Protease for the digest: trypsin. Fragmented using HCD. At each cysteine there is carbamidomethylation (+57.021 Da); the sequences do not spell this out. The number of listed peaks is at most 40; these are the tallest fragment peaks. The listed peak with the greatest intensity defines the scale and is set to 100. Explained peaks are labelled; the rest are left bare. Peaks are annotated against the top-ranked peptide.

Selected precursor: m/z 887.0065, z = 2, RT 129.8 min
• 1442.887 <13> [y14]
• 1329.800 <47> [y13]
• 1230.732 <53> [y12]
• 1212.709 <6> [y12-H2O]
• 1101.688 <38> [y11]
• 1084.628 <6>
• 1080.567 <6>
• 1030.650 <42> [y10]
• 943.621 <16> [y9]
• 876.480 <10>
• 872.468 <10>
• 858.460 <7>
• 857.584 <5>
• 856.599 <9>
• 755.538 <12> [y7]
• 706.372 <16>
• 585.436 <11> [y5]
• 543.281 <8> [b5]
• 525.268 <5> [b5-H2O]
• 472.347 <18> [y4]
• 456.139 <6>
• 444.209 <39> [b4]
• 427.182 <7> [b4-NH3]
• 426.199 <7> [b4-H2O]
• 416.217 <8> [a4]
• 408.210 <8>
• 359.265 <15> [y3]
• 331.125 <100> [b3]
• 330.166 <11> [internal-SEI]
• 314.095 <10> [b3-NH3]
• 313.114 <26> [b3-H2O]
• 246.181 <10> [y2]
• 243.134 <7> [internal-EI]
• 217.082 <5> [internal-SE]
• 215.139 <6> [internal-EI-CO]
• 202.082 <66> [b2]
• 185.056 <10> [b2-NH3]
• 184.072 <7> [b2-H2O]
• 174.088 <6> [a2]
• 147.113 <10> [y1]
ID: NSEIVEASSTGLLLLVK [99%]
Modifications: none; Calculated monoisotopic mass: 1771.9931 Da; Mass error: +3.0 ppm; Explained intensity: 88%; Bonds covered: 13 of 16; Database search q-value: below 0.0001; Protein match: PilZ domain-containing protein (B9G79_01000, A0A1Z3N439); Location: 36-52; Species: Bdellovibrio bacteriovorus; Measured neutral mass: 1771.998 Da